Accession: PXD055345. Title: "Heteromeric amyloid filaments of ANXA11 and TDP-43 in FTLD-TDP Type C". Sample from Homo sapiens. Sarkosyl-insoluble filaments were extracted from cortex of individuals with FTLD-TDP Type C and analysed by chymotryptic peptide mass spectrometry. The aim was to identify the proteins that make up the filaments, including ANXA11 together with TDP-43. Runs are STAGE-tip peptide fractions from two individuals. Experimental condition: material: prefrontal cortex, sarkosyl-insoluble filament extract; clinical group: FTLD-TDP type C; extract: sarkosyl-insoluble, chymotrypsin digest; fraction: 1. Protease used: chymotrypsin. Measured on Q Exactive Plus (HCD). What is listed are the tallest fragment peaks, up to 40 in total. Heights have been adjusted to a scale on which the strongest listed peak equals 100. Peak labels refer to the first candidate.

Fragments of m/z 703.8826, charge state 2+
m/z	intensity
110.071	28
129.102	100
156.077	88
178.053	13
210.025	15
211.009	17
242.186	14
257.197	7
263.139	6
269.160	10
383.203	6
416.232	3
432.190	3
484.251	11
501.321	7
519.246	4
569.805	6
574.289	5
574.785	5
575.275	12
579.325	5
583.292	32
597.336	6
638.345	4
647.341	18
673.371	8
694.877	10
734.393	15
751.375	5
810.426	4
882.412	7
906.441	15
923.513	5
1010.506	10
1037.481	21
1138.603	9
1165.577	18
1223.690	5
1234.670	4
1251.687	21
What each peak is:
- y1, 156.077
- y2, 269.160
- y3, 383.203
- y4, 484.251
- y5, 597.336
- y6, 734.393
- y8, 906.441
- y9, 1037.481
- y9^2, 519.246
- y10, 1165.577
- y10^2, 583.292
- y11^2, 647.341
- b2, 242.186
- b4, 501.321
- b6, 673.371
- b7, 810.426
- b8, 923.513
- b10, 1138.603
- b10^2, 569.805
- b11, 1251.687
- y5-H2O, 579.325
- y10-H2O^2, 574.289
- y10-NH3^2, 574.785
- b11-NH3, 1234.670
- a11, 1223.690
- parent-H2O^2, 694.877
- internal KK, 257.197
- internal KMGD, 432.190
- imm H, 110.071
Top hit: IKKMGDHLTNLH [99%]
PTMs: none; Monoisotopic mass: 1405.7500 Da; Bond coverage: 10 of 11; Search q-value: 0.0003; Protein's organism: Homo sapiens; Observed mass: 1405.751 Da